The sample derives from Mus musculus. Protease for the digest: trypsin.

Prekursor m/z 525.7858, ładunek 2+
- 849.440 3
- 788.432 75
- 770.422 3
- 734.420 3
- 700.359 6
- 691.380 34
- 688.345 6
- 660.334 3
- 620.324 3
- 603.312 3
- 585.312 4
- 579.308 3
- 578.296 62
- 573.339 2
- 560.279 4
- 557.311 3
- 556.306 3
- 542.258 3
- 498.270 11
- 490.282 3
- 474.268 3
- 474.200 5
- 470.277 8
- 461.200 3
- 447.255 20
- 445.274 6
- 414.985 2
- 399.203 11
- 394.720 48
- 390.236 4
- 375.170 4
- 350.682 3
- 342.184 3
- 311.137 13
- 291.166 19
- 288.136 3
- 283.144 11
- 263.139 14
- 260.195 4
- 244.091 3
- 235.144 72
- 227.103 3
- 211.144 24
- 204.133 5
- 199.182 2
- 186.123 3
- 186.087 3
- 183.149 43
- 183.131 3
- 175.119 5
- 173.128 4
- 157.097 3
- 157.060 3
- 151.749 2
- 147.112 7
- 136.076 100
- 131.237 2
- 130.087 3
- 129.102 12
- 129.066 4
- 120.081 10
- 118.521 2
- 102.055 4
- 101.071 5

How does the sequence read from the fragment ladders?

The uncharged mass of the precursor at m/z 525.7858 (2+) is 1049.557 Da.

y-ion series, C-terminus onward, starting at 19.018 (water plus a proton):
y1 147.112: +128.094 = K
y2 204.133: +57.021 = G
y3 291.166: +87.033 = S
y4 390.236: +99.070 = V
y5 447.255: +57.019 = G
y6 578.296: +131.041 = M
y7 691.380: +113.084 = L/I
y8 788.432: +97.052 = P
Last y ion to whole peptide (MH+): 262.13 = a gap consistent with V + Y

So far the sequence reads {262.13}PLMGVSGK, with masses in place of the unread parts. L is written for L/I.

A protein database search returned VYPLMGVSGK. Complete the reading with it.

262.13 = VY (calculated 262.132)
Calculated mass 1049.558 Da; observed 1049.557 Da.

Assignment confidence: 99%
Peak identities: [(129.102, "y1-H2O"), (130.087, "y1-NH3"), (136.076, "immonium Y"), (147.112, "y1"), (157.097, "internal GV"), (183.149, "internal PL-CO"), (186.123, "y2-H2O"), (204.133, "y2"), (211.144, "internal PL"), (235.144, "a2"), (263.139, "b2"), (288.136, "internal MGV"), (291.166, "y3"), (342.184, "b3-H2O"), (375.170, "internal MGVS"), (390.236, "y4"), (394.720, "y8++"), (399.203, "internal PLMG"), (447.255, "y5"), (498.270, "internal PLMGV"), (578.296, "y6"), (691.380, "y7"), (770.422, "y8-H2O"), (788.432, "y8")]
Apparently also in the isolation window: SPFEVQVSPEAGAQK, charge 3, m/z 525.27; its peaks: b4 461.200, y5 474.268, y6 603.312, y7 700.359